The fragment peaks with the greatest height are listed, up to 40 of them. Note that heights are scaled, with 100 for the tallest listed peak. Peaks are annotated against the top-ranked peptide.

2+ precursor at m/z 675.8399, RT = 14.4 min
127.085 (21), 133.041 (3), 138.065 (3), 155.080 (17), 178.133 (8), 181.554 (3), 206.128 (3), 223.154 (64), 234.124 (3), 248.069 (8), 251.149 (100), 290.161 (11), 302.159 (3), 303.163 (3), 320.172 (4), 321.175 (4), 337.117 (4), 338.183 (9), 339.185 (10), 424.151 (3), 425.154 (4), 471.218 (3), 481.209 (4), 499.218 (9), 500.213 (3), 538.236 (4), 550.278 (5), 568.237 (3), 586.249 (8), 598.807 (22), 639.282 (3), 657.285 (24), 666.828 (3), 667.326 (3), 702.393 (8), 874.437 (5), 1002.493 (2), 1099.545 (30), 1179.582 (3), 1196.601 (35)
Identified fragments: 127.085 = a2 | 155.080 = b2 | 234.124 = b3-H2O | 550.278 = y10++ | 598.807 = y11++ | 666.828 = precursor-H2O++ | 667.326 = precursor-NH3++ | 702.393 = y6 | 874.437 = y8 | 1002.493 = y9 | 1099.545 = y10 | 1179.582 = y11-NH3 | 1196.601 = y11
Putative peptide: GPPPQGDKSQSPR, medium or GPPPQGDKSRSPQ, very low
The evidence is split between these peptides.

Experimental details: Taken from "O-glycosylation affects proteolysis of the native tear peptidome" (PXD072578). The sample was sourced from Homo sapiens. Sample conditions: material: tear fluid; extract: endogenous peptides (10 kDa filtrate). Proteolytic digestion was not part of the sample preparation. Fragmentation: HCD; instrument: Orbitrap Eclipse.